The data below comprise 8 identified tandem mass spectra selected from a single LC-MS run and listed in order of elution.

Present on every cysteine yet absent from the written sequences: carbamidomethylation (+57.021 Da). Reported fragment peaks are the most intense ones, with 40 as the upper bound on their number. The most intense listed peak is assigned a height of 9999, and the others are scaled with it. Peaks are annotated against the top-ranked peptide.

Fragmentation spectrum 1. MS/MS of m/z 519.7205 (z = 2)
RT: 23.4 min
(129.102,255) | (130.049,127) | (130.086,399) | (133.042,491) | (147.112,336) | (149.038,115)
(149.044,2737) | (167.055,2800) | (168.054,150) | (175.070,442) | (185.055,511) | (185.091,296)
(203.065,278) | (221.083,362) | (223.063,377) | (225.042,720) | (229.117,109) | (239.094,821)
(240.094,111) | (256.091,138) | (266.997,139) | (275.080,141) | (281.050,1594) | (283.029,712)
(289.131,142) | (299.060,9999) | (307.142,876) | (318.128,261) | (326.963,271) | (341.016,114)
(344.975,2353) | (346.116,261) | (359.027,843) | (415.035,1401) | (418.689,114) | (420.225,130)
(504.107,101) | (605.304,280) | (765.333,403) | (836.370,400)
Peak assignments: y1 at 147.112, y2 at 307.142, y3 at 420.225, y5 at 605.304, y6 at 765.333, y7 at 836.370, y7 2+ at 418.689, b2 at 203.065, y1-H2O at 129.102, y1-NH3 at 130.086, y2-H2O at 289.131, b2-H2O at 185.055, b3-H2O at 256.091, a2 at 175.070, C(cam) immonium at 133.042
Sequence: DSACNAICK
Estimated confidence: fairly confident
Observed mass: 1037.426 Da

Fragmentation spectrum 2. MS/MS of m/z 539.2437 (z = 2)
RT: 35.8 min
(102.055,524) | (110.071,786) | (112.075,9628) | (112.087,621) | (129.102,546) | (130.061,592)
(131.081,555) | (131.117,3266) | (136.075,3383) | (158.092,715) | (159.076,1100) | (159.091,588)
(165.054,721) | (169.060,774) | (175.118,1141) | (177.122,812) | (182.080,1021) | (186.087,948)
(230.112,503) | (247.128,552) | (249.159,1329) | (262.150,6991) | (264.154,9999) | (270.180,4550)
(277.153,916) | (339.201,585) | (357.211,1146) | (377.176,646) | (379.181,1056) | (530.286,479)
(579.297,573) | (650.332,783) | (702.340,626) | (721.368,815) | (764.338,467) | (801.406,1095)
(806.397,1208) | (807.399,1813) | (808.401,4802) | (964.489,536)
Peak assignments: y6 at 764.338, b2 at 186.087, y1-H2O at 129.102, b2-NH3 at 169.060, a2 at 158.092, W immonium at 159.091
Sequence: GQQMWDNAK
Estimated confidence: fairly confident
Organism: Brugia malayi; Observed mass: 1076.473 Da

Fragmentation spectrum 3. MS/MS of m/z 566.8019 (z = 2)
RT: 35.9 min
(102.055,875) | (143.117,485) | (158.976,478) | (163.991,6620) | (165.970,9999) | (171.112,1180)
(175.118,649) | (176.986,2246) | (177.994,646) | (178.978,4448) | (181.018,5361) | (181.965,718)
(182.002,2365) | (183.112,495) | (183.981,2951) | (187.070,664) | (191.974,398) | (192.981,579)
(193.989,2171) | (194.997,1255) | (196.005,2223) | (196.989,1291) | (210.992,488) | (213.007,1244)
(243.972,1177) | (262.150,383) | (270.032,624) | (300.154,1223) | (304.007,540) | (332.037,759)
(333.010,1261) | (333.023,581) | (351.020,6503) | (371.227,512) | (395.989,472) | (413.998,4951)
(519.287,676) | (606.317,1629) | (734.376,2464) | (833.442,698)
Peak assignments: y1 at 175.118, y2 at 262.150, y5 at 519.287, y6 at 606.317, y7 at 734.376, y8 at 833.442, b2 at 171.112, b3 at 300.154, a2 at 143.117, E immonium at 102.055
Sequence: LGEVQSGSISR
Estimated confidence: fairly confident
Observed mass: 1131.589 Da

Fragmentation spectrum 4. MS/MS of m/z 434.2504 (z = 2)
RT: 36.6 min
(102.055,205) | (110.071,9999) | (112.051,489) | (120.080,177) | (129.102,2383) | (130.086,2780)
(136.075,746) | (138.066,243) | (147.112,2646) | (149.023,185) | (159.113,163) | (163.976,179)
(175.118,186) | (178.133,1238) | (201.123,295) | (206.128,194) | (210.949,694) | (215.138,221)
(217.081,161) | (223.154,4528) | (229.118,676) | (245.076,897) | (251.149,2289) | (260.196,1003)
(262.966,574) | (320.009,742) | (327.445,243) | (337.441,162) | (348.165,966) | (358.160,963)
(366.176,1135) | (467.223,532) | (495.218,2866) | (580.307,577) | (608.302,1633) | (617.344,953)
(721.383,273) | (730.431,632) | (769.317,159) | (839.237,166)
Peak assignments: y1 at 147.112, y2 at 260.196, y5 at 617.344, y6 at 730.431, b2 at 251.149, b3 at 366.176, b4 at 495.218, b5 at 608.302, b6 at 721.383, y1-H2O at 129.102, y1-NH3 at 130.086, b3-H2O at 348.165, a2 at 223.154, a4 at 467.223, a5 at 580.307, int(ID-CO) at 201.123, int(DE-CO) at 217.081, int(ID) at 229.118, int(DE) at 245.076, int(IDE) at 358.160, E immonium at 102.055, H immonium at 110.071
Sequence: HIDEIIK
Estimated confidence: confident
Observed mass: 866.486 Da

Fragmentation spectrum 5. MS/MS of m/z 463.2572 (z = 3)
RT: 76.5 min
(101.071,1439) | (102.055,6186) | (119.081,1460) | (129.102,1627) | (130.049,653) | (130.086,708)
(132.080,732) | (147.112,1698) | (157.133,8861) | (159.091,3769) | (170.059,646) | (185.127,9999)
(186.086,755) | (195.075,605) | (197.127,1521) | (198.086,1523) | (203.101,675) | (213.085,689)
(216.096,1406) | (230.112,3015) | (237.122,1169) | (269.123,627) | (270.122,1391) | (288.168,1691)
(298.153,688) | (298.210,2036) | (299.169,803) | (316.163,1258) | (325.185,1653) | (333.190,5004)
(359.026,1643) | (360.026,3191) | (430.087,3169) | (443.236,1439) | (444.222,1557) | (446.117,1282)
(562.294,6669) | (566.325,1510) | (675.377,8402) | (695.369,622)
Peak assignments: y1 at 147.112, y2 at 333.190, y4 at 562.294, y5 at 675.377, b2 at 185.127, b3 at 298.210, y1-H2O at 129.102, y1-NH3 at 130.086, y2-NH3 at 316.163, y3-H2O at 443.236, y3-NH3 at 444.222, b6-H2O at 566.325, b7-H2O at 695.369, a2 at 157.133, int(AN) at 186.086, int(NT-H2O) at 198.086, int(NT) at 216.096, int(TQ) at 230.112, int(LAN) at 299.169, Q immonium at 101.071, E immonium at 102.055, W immonium at 159.091
Sequence: LALANTEITQWK
Estimated confidence: confident
Observed mass: 1386.750 Da

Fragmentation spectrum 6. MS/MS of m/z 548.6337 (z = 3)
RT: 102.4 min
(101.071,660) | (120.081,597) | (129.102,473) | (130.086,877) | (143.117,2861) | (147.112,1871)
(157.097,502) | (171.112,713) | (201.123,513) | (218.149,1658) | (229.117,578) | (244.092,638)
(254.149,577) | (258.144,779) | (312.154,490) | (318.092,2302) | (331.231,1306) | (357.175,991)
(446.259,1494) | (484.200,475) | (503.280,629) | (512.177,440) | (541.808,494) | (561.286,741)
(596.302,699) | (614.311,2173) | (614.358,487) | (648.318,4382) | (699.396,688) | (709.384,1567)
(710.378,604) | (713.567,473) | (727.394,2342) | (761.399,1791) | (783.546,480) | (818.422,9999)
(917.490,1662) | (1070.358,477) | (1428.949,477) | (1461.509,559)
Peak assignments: y1 at 147.112, y2 at 218.149, y3 at 331.231, y4 at 446.259, y5 at 561.286, y6 at 648.318, y7 at 761.399, y8 at 818.422, y9 at 917.490, b2 at 157.097, b3 at 258.144, b6 at 614.311, b7 at 727.394, y1-NH3 at 130.086, y2-NH3 at 201.123, b6-H2O at 596.302, b7-H2O at 709.384, a2 at 129.102, a7 at 699.396, int(GL-CO) at 143.117, int(GL) at 171.112, int(LD) at 229.117, int(DQ) at 244.092, int(SDD) at 318.092, int(LDQ) at 357.175, Q immonium at 101.071
Sequence: VGTLDQLVGLSDDLAK
Estimated confidence: confident
Organism: Brugia malayi; Observed mass: 1642.879 Da

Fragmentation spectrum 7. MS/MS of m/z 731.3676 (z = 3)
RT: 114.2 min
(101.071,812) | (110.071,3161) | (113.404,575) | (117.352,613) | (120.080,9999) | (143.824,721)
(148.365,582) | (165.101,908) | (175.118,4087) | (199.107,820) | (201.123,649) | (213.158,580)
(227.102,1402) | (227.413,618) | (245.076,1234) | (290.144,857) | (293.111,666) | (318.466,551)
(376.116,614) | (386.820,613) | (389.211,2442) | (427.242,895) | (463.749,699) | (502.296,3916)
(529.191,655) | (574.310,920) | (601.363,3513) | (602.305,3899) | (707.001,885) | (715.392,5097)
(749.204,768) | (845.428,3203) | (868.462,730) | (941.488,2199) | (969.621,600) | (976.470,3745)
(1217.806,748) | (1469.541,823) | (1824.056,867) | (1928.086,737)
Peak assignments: y1 at 175.118, y2 at 290.144, y3 at 389.211, y4 at 502.296, y5 at 601.363, y7 at 845.428, y8 at 976.470, b5 at 602.305, b6 at 715.392, b8 at 941.488, a5 at 574.310, int(PE-CO) at 199.107, int(VL) at 213.158, int(PE) at 227.102, int(DE) at 245.076, int(MDE) at 376.116, Q immonium at 101.071, H immonium at 110.071, F immonium at 120.080
Sequence: LGFHFIPEFQMDEVLVDR
Estimated confidence: confident
Organism: Brugia malayi; Observed mass: 2191.081 Da

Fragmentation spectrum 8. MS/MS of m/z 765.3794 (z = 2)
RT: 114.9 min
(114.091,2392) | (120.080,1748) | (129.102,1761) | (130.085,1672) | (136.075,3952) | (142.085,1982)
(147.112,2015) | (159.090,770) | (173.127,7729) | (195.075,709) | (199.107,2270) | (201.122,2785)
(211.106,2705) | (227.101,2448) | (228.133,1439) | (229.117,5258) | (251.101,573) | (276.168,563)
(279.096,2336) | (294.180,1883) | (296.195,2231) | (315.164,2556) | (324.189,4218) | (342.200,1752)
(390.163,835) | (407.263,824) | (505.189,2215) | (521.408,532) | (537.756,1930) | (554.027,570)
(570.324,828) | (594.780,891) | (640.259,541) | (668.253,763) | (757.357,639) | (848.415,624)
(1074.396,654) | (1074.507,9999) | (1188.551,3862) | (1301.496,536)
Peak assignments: y1 at 147.112, y2 at 294.180, y3 at 407.263, y4 at 570.324, y6 at 848.415, y8 at 1074.507, y8 2+ at 537.756, y9 at 1188.551, y9 2+ at 594.780, b1 at 142.085, b2 at 229.117, b3 at 342.200, y1-H2O at 129.102, y1-NH3 at 130.085, y2-H2O at 276.168, b2-H2O at 211.106, b3-H2O at 324.189, a1 at 114.091, a2 at 201.122, int(PE-CO) at 199.107, int(PE) at 227.101, int(IN) at 228.133, int(YD-CO) at 251.101, int(YD) at 279.096, int(SIN) at 315.164, int(PEY) at 390.163, int(PEYD) at 505.189, int(PEYDY) at 668.253, F immonium at 120.080, Y immonium at 136.075
Sequence: (ac)-VSINPEYDYLFK
Estimated confidence: confident
Observed mass: 1528.744 Da

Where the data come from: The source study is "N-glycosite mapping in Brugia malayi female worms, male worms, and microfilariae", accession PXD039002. The origin of the sample is Brugia malayi. Protease: trypsin. Instrument: Q Exactive (fragmentation by HCD).